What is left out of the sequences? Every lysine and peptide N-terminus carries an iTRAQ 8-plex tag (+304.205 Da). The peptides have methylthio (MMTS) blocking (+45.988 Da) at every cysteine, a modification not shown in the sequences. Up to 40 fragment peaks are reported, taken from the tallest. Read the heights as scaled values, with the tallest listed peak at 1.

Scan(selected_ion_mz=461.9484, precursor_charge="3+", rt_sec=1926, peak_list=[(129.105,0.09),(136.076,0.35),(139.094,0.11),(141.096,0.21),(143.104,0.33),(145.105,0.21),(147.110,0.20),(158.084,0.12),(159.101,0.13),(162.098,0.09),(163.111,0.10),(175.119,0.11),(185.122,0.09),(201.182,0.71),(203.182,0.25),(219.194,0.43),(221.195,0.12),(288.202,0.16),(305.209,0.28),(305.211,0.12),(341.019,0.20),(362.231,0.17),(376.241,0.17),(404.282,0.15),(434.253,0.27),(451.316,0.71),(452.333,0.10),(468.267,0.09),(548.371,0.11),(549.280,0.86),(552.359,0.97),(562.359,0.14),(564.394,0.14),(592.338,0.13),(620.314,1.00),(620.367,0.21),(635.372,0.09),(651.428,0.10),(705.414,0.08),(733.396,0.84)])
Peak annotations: [(451.316, "y1 +K"), (552.359, "y2 +T"), (651.428, "y3 +V"), (434.253, "b1 +E"), (549.280, "b2 +D"), (620.314, "b3 +A"), (733.396, "b4 +L"), (305.211, "tag ion")]
Top candidate: EDALVTK
Certainty: 0.99
Elemental formula: C47[13C]14H106N14[15N]2O19
Theoretical neutral mass: 1382.8231 Da
Intensity explained: 45%
Cleavages seen: 6 of 6
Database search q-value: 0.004
Protein: rRNA 2'-O-methyltransferase fibrillarin (FBL, P22087)
Organism: Homo sapiens
Measured neutral mass: 1382.823 Da

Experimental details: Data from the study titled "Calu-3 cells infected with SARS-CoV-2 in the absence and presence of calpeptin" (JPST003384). The specimen is from Homo sapiens. The sample: strain: Calu-3; material: cells. Digested with trypsin. The instrument used was TripleTOF 5600.